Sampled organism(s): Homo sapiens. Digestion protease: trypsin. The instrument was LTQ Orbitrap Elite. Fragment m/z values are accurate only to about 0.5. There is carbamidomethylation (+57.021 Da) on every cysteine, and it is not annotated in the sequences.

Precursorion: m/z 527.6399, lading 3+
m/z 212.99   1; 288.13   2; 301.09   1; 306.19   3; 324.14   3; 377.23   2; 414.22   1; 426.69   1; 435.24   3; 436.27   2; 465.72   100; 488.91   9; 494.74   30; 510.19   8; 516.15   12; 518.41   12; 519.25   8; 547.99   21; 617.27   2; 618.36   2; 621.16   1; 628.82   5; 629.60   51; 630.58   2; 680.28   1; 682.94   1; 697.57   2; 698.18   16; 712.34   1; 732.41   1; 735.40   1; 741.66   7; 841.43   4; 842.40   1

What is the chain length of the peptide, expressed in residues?
It has 13 residues.

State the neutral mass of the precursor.
1579.898 Da, the result of (m/z minus 1.00728) times 3.

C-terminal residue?
Arginine (R)

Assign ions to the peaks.
465.72 = y11(3+), 629.60 = y10(2+), 494.74 = y12(3+), 547.99 = y9(2+), 698.18 = y11(2+), 488.91 = y12-H2O(3+), 741.66 = y12(2+), 306.19 = b3-H2O, 324.14 = b3, 435.24 = y7(2+)

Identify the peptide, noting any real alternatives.
VSHYIINSLPNR[Label:13C(6)]R[Label:13C(6)] [confident, 99%]

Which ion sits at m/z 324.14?
The ion observed at m/z 324.14 is b3. It represents the first 3 residues (VSH), charge 1+.

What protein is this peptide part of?
Crk-like protein (CRKL, P46109), residues 58 to 70.

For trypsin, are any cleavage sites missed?
Zero missed sites.